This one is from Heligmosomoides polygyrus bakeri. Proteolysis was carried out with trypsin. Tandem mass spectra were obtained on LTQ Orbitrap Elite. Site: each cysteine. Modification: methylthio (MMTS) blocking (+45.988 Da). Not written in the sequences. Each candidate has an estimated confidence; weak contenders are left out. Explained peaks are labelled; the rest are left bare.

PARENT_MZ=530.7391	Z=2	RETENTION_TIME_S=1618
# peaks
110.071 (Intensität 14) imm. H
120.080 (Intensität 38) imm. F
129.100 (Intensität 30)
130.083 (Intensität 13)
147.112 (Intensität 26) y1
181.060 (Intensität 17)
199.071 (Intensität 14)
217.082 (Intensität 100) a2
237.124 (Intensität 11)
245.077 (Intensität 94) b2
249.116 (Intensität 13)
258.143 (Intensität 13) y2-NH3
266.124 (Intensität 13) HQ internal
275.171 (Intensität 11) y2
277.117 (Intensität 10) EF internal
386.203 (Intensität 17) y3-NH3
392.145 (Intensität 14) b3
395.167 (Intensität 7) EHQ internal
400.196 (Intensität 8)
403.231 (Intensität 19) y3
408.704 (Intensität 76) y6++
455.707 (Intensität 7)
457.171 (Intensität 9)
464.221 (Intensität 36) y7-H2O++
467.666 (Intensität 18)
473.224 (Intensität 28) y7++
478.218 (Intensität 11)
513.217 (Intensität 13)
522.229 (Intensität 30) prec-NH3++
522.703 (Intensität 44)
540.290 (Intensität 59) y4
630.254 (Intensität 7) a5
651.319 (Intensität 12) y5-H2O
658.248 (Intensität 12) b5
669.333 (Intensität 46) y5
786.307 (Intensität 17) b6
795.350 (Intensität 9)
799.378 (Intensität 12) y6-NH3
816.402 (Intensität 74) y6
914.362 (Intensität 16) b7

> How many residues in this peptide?
It has 8 residues.

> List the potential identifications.
DEFEHQQK
Conf.: almost certain, 99%
Competing matches: none close

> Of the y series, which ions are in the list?
y1, y2, y3, y4, y5, y6 and y7.

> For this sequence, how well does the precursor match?
The error is +1.4 ppm, given a calculated m/z of 530.7383.

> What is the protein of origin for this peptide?
Heat shock protein 70 (HPBE_LOCUS9589, A0A183FPM9), residues 589 to 596.